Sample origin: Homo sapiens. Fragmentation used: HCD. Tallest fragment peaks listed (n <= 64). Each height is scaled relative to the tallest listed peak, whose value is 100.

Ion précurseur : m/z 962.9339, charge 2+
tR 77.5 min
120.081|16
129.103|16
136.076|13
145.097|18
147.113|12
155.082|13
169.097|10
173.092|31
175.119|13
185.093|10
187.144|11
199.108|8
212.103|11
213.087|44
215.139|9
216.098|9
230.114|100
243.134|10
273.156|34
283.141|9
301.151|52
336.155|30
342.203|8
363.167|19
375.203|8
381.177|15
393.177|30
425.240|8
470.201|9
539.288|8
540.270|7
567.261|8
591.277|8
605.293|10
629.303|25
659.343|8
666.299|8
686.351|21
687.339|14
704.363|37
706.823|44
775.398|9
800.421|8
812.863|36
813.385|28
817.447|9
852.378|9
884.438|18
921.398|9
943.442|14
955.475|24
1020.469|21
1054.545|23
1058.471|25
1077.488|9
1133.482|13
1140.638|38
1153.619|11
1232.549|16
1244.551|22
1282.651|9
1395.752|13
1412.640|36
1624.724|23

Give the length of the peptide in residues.
Number of residues: 18.

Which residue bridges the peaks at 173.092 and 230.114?
A residue mass of 57.021, that of glycine (G), matches the observed gap of 57.022.

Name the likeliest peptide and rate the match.
TAGAPDPAWDWQHVGPGY - 99%

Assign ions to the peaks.
y3 336.155; y4 393.177; y6 629.303; y8 943.442; y9 1058.471; y10 1244.551; y12 1412.640; y12++ 706.823; y14 1624.724; y14++ 812.863; b2 173.092; b3 230.114; b4 301.151; b2-H2O 155.082; b3-H2O 212.103; b4-H2O 283.141; a2 145.097; a4 273.156; int AP 169.097; int PD-CO 185.093; int PD 213.087; int APDP 381.177; int DPAW 470.201; imm Y 136.076

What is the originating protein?
Nucleolar protein 3 (NOL3, O60936), residues 83 to 100.